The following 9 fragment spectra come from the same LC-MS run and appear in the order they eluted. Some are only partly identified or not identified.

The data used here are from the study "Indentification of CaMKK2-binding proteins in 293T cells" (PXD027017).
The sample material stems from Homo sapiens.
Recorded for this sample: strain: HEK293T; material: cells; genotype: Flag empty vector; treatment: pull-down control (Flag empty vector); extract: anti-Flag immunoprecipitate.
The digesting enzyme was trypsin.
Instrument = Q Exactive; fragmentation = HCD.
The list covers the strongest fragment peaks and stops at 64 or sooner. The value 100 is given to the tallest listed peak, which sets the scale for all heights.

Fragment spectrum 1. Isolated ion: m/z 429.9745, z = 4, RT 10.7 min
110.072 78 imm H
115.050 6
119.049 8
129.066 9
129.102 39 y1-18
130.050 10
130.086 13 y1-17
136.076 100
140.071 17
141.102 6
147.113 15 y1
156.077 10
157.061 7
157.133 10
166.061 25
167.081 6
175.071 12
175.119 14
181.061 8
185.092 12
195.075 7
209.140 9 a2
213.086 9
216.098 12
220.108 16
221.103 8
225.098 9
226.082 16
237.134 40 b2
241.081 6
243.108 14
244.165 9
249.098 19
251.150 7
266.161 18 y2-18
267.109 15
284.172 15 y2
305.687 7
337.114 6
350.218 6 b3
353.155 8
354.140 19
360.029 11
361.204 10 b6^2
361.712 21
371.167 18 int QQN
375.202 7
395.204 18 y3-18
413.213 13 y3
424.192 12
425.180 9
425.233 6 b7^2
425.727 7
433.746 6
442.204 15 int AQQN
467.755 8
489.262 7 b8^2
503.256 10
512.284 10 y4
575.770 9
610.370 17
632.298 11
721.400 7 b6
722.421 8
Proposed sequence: VHLDK[+57.0215]AQQNNVEHK [unlikely, 35%]; VHLD[+57.0215]KAQQNNVEHK [unlikely, 35%]
Localization is not certain.
Neutral mass: 1715.869 Da

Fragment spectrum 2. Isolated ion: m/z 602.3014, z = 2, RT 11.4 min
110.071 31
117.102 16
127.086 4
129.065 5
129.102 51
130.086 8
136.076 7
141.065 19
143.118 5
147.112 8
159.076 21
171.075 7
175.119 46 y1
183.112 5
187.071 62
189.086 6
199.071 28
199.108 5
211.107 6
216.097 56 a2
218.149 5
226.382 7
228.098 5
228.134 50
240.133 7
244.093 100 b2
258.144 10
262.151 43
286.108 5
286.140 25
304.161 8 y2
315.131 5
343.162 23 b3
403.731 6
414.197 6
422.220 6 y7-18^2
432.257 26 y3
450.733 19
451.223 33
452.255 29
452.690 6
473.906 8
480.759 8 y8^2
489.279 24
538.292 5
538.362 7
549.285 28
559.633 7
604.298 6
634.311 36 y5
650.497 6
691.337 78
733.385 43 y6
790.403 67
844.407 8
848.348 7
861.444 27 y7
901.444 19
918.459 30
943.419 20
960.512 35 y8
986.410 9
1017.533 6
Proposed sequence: [+57.0215]-GEVQVSDKER [unlikely, 25%]; GEVQVSD[+57.0215]KER [unlikely, 15%]; GEVQVSDK[+57.0215]ER [unlikely, 15%]; GE[+57.0215]VQVSDKER [unlikely, 15%]
Localization is not certain.
Neutral mass: 1202.588 Da

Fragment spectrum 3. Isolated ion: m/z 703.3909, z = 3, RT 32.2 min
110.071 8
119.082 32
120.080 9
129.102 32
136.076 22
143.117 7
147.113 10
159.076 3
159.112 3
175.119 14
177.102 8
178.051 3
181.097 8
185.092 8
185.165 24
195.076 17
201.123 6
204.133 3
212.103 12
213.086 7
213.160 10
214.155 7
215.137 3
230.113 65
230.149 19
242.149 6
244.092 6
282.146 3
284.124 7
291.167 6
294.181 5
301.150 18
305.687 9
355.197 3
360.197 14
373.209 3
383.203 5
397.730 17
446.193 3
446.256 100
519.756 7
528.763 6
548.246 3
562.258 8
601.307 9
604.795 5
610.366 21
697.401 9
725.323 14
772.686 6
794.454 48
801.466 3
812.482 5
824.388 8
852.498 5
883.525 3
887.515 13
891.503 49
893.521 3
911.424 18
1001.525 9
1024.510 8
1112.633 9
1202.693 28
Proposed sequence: no confident match
Neutral mass: 2107.151 Da

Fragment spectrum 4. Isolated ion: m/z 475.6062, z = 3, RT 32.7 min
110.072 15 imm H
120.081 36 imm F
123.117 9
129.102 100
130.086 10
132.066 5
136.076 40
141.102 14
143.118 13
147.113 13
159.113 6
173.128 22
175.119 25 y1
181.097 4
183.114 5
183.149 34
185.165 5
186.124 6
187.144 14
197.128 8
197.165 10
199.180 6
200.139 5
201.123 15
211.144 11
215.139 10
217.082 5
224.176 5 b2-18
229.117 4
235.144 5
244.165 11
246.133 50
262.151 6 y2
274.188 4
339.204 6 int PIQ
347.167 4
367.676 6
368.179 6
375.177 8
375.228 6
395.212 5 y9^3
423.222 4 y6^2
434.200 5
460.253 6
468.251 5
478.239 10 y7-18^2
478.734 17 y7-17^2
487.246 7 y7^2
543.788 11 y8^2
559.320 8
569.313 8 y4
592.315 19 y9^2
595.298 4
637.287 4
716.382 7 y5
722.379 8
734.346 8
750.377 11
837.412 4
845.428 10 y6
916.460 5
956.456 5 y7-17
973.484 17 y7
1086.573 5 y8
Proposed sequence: KLPIQEFH[+57.0215]LSR [likely, 75%]
Neutral mass: 1423.797 Da

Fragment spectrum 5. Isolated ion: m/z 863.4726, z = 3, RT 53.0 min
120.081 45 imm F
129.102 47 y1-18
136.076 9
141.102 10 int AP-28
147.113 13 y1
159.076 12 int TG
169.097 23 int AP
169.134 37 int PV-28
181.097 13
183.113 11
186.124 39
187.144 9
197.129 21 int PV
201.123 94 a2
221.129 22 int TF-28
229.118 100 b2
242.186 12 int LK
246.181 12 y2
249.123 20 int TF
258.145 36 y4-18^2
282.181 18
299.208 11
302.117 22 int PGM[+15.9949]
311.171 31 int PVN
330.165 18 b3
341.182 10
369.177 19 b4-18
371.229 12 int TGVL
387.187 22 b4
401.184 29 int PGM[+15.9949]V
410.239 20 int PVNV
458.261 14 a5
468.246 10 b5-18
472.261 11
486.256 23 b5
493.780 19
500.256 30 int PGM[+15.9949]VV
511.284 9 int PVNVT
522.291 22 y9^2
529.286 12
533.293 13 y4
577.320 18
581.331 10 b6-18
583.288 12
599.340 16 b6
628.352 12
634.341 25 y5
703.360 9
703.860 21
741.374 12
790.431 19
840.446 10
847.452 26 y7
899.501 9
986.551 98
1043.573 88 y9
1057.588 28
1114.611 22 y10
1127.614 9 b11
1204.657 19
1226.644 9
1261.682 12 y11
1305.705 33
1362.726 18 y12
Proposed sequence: VETGVLKPGM[+15.9949]VVTFAPVNVTTE[+57.0215]VK [likely, 70%]
Neutral mass: 2587.396 Da

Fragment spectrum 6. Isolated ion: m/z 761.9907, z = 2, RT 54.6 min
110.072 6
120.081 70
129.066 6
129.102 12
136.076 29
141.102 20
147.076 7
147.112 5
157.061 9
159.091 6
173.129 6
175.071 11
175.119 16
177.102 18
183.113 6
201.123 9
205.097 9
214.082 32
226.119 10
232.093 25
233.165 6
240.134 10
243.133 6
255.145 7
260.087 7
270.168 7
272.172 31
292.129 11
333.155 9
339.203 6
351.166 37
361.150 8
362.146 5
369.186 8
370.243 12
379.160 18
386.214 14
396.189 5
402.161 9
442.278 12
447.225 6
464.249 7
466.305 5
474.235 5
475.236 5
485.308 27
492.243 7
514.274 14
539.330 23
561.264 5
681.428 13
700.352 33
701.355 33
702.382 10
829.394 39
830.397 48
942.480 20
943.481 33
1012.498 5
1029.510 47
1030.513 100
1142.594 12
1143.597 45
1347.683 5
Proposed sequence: no confident match
Neutral mass: 1521.967 Da

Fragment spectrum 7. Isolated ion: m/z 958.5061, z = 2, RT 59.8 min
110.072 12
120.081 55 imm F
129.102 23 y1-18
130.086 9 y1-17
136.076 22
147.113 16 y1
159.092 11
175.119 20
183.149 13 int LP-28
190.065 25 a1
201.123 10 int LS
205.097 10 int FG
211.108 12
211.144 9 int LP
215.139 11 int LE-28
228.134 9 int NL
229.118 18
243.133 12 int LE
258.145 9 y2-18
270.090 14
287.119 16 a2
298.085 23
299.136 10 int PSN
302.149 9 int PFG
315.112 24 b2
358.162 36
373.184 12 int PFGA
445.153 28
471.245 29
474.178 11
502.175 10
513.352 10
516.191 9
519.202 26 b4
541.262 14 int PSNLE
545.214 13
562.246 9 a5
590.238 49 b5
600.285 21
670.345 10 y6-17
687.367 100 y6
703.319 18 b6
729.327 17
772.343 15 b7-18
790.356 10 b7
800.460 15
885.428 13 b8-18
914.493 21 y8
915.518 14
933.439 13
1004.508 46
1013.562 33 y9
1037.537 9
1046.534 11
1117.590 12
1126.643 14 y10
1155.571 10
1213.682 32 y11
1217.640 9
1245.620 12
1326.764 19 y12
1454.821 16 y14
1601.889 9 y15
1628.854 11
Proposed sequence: [+57.0215]-C[+57.0215]PFGALSIVNLPSNLEK [possible, 60%]
Neutral mass: 1914.998 Da

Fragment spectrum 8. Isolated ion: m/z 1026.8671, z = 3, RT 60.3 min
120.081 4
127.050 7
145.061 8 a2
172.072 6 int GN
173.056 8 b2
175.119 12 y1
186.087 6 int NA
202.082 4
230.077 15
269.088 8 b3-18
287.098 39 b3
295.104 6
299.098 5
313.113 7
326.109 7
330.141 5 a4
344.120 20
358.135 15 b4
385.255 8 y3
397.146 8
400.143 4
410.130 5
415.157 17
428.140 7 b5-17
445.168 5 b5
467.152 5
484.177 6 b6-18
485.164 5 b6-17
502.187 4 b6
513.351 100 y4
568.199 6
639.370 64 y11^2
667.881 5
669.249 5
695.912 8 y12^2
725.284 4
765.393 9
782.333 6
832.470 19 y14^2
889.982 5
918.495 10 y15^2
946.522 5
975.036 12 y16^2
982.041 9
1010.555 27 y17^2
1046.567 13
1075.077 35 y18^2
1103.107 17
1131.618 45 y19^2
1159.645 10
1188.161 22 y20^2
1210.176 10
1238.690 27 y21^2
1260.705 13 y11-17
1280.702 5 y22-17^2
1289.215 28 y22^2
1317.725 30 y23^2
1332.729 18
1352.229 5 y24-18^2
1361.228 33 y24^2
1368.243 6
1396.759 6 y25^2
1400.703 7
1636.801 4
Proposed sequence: DGNASGTTLLEALD[+57.0215]C[+57.0215]ILPPTRPTDKPLR [possible, 55%]; DGNASGTTLLE[+57.0215]ALDC[+57.0215]ILPPTRPTDKPLR [unlikely, 15%]
Localization is not certain.
Neutral mass: 3077.579 Da

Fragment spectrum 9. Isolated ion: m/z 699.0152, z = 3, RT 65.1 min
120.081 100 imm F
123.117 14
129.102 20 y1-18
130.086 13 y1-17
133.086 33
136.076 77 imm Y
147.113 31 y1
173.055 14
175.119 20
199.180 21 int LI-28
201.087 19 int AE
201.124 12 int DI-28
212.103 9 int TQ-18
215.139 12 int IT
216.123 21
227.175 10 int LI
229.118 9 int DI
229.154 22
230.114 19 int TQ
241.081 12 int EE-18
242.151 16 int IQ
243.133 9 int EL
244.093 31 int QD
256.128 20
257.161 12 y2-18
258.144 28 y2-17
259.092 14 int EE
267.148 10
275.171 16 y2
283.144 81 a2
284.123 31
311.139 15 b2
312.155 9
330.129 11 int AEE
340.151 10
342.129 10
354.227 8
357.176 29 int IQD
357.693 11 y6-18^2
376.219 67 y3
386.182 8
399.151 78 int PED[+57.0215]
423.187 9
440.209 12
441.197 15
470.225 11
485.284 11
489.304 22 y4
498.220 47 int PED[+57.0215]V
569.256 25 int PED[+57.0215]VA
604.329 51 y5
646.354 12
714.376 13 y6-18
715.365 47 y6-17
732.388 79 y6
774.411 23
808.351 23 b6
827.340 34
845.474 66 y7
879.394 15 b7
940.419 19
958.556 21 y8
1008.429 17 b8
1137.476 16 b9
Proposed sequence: FYPED[+57.0215]VAEELIQDITQK [possible, 40%]; FYPE[+57.0215]DVAEELIQDITQK [unlikely, 30%]
Localization is not certain.
Neutral mass: 2094.024 Da